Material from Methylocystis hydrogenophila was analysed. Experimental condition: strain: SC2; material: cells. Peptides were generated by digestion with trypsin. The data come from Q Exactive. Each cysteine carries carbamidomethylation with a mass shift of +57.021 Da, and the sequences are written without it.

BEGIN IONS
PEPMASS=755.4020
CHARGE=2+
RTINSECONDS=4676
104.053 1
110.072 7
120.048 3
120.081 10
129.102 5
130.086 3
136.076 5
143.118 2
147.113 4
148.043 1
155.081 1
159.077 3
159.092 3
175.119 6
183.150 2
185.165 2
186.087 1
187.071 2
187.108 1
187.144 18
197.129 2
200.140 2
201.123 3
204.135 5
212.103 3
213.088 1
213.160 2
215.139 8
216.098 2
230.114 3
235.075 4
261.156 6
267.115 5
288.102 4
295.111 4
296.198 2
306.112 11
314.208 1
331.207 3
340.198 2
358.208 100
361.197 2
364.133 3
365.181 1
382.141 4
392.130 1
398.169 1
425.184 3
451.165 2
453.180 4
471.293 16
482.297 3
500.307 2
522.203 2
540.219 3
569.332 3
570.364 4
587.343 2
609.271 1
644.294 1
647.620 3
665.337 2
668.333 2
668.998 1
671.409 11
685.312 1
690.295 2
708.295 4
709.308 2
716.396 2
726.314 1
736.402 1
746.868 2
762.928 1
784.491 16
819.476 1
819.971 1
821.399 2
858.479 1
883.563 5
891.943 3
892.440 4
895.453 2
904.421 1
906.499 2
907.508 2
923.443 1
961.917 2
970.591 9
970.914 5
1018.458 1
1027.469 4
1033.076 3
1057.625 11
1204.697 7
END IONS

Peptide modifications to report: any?
Yes, as follows: oxidation on M3.

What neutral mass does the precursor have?
In daltons, 1508.789, from (m/z − 1.00728) × 2.

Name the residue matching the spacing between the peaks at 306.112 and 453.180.
It works out to 147.068, which fits phenylalanine (F) (residue mass 147.068).

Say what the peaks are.
147.113,y1 +K
204.135,y2 +G
261.156,y3 +G
358.208,y4 +P
471.293,y5 +I
570.364,y6 +V
671.409,y7 +T
784.491,y8 +I
883.563,y9 +V
970.591,y10 +S
1057.625,y11 +S
1204.697,y12 +F
159.077,b2 +AS
306.112,b3 +M[Oxidation]
453.180,b4 +F
540.219,b5 +S
726.314,b7 +SV
129.102,y1-H2O
130.086,y1-NH3
187.108,y2-NH3
340.198,y4-H2O
288.102,b3-H2O
522.203,b5-H2O
708.295,b7-H2O
425.184,a4
155.081,internal PG
185.165,internal VI-CO
187.144,internal IT-CO
197.129,internal IT-H2O
201.123,internal TV
212.103,internal PGG
213.160,internal VI
215.139,internal IT
235.075,internal SM[Oxidation]
267.115,internal M[Oxidation]F-CO
295.111,internal M[Oxidation]F
296.198,internal VIT-H2O
314.208,internal VIT
364.133,internal SM[Oxidation]F-H2O
382.141,internal SM[Oxidation]F
104.053,M immonium
120.081,F immonium

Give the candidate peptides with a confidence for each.
1) ASM[Oxidation]FSSVITVIPGGK	almost certain, 99%

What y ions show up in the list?
y1, y2, y3, y4, y5, y6, y7, y8, y9, y10, y11 and y12.